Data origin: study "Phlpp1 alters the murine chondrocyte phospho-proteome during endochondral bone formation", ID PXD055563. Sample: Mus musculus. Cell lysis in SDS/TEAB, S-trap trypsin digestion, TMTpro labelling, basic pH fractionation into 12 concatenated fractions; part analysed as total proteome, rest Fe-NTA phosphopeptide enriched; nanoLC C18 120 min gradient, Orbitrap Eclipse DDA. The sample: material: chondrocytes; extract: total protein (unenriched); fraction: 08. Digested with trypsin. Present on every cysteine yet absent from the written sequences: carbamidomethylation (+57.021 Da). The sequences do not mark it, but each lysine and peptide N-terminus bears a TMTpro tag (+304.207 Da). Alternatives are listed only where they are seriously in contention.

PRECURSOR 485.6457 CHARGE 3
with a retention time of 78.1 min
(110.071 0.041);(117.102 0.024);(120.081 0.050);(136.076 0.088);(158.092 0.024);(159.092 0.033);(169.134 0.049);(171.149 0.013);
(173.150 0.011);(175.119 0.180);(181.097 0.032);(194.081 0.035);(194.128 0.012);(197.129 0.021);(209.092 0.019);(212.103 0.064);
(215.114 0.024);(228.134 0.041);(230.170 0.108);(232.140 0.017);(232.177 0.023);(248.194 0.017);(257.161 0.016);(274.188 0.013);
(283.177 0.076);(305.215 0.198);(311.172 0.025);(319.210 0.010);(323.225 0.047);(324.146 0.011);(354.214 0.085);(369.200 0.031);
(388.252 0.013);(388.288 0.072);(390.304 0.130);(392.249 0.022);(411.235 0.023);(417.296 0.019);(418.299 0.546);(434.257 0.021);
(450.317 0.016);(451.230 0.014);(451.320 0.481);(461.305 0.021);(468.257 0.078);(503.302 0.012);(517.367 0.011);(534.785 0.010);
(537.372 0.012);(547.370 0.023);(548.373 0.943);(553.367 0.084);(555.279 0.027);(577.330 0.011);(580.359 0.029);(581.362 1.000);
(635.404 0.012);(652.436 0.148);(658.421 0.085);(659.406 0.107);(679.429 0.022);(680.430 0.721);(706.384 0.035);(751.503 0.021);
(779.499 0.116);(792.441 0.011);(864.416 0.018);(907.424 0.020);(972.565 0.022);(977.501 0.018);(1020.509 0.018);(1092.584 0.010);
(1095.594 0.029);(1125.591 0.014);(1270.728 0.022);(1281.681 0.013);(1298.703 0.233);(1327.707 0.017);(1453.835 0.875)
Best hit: IYVVQPK
Match probability: 0.99
Alternatives: -
Modifications: only the fixed ones; Calculated monoisotopic mass: 1453.9154 Da; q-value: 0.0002; Protein: C-Jun-amino-terminal kinase-interacting protein 4 (Spag9, Q58A65); Position in protein: 1068-1074; Precursor neutral mass: 1453.915 Da
Peak annotations:
- 136.076: immonium Y
- 228.134: internal VQ
- 305.215: tag ion
- 388.252: y4(2+)
- 390.304: a1
- 418.299: b1
- 451.320: y1
- 548.373: y2
- 553.367: a2
- 581.362: b2
- 652.436: a3
- 658.421: y3-18
- 659.406: y3-17
- 680.430: b3
- 751.503: a4
- 779.499: b4